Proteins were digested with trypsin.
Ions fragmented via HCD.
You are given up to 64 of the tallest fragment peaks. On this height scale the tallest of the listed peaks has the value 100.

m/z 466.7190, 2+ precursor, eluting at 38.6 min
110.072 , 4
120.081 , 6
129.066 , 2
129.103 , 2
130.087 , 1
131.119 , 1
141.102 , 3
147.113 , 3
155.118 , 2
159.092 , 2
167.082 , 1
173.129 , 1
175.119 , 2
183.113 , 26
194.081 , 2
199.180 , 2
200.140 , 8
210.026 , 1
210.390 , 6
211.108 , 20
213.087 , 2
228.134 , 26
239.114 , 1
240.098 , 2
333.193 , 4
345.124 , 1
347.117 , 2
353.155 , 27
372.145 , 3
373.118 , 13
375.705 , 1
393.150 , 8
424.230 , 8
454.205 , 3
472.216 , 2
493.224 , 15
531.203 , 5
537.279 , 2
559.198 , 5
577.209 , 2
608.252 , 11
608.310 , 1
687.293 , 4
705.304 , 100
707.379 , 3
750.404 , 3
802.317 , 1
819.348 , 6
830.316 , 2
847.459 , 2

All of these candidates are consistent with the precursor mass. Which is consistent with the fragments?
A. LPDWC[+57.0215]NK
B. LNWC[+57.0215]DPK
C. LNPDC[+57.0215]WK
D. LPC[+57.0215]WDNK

C fits best. Ion types: b and y; matched: 2 for A, 5 for B, 8 for C and 2 for D.

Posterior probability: 99%
Peak identities:
* 705.304 = y5
* 353.155 = y5(2+)
* 228.134 = b2
* 211.108 = b2-NH3
* 493.224 = y3
* 373.118 = int. PDC[+57.0215]
* 608.252 = y4
* 200.140 = a2
* 819.348 = y6
* 559.198 = int. PDC[+57.0215]W
* 333.193 = y2
* 687.293 = y5-H2O
* 147.113 = y1
* 129.103 = y1-H2O
* 159.092 = W immonium
* 213.087 = int. PD
* 347.117 = int. C[+57.0215]W
* 802.317 = y6-NH3
* 130.087 = y1-NH3